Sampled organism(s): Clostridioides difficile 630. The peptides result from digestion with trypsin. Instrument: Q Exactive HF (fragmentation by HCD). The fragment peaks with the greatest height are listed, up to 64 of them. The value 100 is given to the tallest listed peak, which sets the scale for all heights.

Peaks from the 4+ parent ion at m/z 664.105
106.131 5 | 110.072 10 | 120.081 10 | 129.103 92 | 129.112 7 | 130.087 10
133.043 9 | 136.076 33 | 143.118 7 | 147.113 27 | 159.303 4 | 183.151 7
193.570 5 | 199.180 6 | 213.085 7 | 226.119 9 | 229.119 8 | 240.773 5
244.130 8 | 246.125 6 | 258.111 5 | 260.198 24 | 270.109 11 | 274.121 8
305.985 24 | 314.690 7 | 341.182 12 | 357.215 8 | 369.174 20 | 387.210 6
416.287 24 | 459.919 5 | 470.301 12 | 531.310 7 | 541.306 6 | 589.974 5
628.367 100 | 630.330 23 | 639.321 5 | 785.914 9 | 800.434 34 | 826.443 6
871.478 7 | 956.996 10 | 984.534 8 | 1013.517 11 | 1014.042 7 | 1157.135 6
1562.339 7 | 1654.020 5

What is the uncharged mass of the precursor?
2652.391 Da, calculated as (m/z − 1.00728) × 4.

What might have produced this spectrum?
KDIIC[Carbamidomethyl]LGLNYKDHVNEIPDGVIK
Match confidence: high, 99%

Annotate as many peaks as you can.
628.367  y6+
129.103  y1-H2O+
800.434  b7+
136.076  Imm-Y
147.113  y1+
416.287  y4+
260.198  y2+
630.330  b5+
470.301  b4+
270.109  PDG internal
1013.517  b17++
110.072  Imm-H
956.996  b16++
130.087  y1-NH3+
226.119  b2-H2O+
785.914  b13++
133.043  Imm-C(cam)
244.130  b2+
229.119  DI internal
274.121  IC[Carbamidomethyl] internal
357.215  b3+
984.534  y9+
314.690  y6++
531.310  y5+
213.085  PD internal
387.210  IIC[Carbamidomethyl] internal
826.443  b14-H2O++

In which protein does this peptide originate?
Isomerase/hydrolase (CD630_08400, Q18A35), residues 81 to 103.